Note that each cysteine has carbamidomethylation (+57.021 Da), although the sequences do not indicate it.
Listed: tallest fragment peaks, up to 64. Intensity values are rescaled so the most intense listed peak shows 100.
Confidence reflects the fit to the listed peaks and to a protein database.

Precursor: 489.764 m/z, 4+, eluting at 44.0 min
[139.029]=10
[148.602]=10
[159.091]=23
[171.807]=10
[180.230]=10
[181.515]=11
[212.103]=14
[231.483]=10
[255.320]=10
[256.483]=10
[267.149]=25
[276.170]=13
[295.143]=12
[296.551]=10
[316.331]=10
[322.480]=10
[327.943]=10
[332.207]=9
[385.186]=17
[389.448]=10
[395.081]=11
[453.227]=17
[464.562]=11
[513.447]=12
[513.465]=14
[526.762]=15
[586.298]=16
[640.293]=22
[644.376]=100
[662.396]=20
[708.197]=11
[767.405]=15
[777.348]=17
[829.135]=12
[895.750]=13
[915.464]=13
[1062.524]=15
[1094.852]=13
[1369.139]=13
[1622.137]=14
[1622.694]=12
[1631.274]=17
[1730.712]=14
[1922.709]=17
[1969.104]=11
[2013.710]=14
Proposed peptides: {"FFKPNLEADHIPTWLK": "very likely"}
Explained intensity: 32%; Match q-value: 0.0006; Measured neutral mass: 1955.027 Da; Residues the ladder does not order: P4-D9, H10-I11, P12-K16
Peak identities: 159.091 is immonium W | 267.149 is a2 | 295.143 is b2 | 385.186 is int. PTW | 640.293 is int. PNLEAD | 644.376 is y5 | 767.405 is y13 2+ | 1062.524 is b9

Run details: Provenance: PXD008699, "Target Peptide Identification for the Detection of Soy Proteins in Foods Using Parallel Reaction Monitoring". The material is from Glycine max. Experimental condition: material: seed (soy ingredient); extract: Tris-HCl urea DTT PVPP buffer, tryptic digest. Digestion protease: trypsin. Run on Q Exactive, fragmented with HCD.